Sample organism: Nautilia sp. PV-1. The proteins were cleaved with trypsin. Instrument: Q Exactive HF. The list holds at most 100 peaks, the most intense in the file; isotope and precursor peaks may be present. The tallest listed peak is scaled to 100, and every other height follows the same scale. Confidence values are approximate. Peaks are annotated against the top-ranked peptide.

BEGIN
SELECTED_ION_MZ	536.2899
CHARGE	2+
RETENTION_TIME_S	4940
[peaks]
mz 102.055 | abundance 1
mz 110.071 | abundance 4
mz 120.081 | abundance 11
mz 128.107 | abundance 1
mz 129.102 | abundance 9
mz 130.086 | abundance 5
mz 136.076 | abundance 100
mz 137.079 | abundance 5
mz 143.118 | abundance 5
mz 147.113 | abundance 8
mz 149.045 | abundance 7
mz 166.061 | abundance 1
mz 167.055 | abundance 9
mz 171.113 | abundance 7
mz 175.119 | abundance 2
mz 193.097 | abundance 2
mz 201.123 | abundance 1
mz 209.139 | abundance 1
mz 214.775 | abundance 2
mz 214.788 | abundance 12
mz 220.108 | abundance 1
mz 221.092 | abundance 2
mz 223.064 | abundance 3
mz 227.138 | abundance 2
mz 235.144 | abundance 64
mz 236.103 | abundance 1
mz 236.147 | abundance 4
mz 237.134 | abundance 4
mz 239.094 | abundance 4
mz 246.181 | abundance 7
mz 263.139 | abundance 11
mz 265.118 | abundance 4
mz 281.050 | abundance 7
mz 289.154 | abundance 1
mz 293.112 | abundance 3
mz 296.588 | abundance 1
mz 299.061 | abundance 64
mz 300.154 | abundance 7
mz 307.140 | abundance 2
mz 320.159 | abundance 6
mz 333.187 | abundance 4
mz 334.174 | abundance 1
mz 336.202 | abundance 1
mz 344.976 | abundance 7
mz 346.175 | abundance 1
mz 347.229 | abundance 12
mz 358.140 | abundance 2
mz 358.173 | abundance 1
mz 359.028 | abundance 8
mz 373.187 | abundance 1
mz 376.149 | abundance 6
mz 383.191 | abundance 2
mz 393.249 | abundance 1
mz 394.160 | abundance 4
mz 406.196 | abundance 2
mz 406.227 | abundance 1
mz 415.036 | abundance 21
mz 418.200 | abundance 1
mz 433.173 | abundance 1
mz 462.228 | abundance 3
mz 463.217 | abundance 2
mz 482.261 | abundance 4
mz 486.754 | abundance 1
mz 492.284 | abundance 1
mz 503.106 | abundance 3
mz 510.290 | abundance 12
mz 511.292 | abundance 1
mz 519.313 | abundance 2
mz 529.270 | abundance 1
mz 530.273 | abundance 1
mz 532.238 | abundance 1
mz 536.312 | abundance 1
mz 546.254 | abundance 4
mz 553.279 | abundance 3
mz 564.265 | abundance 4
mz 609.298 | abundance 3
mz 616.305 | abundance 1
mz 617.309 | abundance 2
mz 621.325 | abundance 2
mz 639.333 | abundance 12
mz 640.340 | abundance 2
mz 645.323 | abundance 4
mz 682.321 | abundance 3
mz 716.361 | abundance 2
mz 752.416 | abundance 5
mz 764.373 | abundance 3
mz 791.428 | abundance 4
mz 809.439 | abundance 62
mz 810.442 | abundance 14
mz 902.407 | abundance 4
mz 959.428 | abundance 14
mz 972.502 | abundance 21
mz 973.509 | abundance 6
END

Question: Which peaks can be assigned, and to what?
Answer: 147.113 = y1, 246.181 = y2, 347.229 = y3, 510.290 = y4, 639.333 = y5, 752.416 = y6, 809.439 = y7, 972.502 = y8, 486.754 = y8++, 263.139 = b2, 320.159 = b3, 129.102 = y1-H2O, 130.086 = y1-NH3, 492.284 = y4-H2O, 621.325 = y5-H2O, 791.428 = y7-H2O, 235.144 = a2, 193.097 = internal-YG-CO, 201.123 = internal-TV, 221.092 = internal-YG, 265.118 = internal-YT, 293.112 = internal-EY, 300.154 = internal-GIE, 334.174 = internal-YGI, 376.149 = internal-EYT-H2O, 394.160 = internal-EYT, 406.196 = internal-IEY, 463.217 = internal-YGIE, 102.055 = Imm-E, 136.076 = Imm-Y, 137.079 = Imm-Y iso1, 236.147 = a2 iso1, 511.292 = y4 iso1, 640.340 = y5 iso1, 810.442 = y7 iso1, 973.509 = y8 iso1

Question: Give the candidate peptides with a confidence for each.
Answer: VYGIEYTVK [secure]
Probable co-eluting peptide: LGGYEC[+57.0215]FVK, 2+, precursor 536.76. Ions: 171.113 = b2, 393.249 = y3, 553.279 = y4, 682.321 = y5, 902.407 = y7, 959.428 = y8